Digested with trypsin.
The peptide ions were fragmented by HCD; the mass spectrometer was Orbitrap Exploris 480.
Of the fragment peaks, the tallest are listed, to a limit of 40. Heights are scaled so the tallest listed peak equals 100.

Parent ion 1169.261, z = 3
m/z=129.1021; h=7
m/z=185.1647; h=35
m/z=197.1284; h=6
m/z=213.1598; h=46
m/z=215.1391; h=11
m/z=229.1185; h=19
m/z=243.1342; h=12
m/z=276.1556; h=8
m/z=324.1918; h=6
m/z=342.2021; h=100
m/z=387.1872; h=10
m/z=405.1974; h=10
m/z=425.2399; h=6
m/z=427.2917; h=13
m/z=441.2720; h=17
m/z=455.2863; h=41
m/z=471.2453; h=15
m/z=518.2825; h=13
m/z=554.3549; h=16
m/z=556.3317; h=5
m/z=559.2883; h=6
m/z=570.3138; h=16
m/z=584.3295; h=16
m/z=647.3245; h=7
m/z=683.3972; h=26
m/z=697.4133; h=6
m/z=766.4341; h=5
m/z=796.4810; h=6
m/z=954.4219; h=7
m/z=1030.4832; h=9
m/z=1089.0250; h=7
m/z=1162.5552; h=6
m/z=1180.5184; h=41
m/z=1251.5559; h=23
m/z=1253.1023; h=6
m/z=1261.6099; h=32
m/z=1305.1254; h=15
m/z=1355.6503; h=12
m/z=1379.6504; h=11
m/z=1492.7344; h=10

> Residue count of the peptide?
A total of 31 residues.

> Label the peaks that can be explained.
129.1021 [y1-H2O] | 185.1647 [a2] | 197.1284 [internal LT-H2O] | 213.1598 [b2] | 215.1391 [internal LT] | 229.1185 [internal VE] | 243.1342 [internal EI] | 276.1556 [y2] | 324.1918 [b3-H2O] | 342.2021 [b3] | 387.1872 [y3-H2O] | 405.1974 [y3] | 427.2917 [a4] | 441.2720 [internal VEIV] | 455.2863 [b4] | 471.2453 [internal EIVE] | 518.2825 [y4] | 554.3549 [b5] | 559.2883 [internal PTFGGV] | 647.3245 [y5] | 683.3972 [b6] | 796.4810 [b7] | 954.4219 [y7] | 1089.0250 [y19^2] | 1162.5552 [y20^2] | 1180.5184 [y9] | 1251.5559 [y10] | 1253.1023 [y22-NH3^2] | 1261.6099 [y22^2] | 1305.1254 [y23^2] | 1355.6503 [y24^2] | 1379.6504 [y11] | 1492.7344 [y12]

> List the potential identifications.
1. IVEIVELTSPTFGGVNLEDIKAPEC(cam)FEIEEK	99%

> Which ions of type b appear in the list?
b2, b3, b4, b5, b6 and b7.

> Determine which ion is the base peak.
m/z 342.2021 is b3: the first 3 residues (IVE), charge 1+.

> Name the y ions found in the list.
y2, y3, y4, y5, y7, y9, y10, y11, y12, y19, y20, y22, y23 and y24.

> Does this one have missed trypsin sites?
The sequence shows 1: after K21.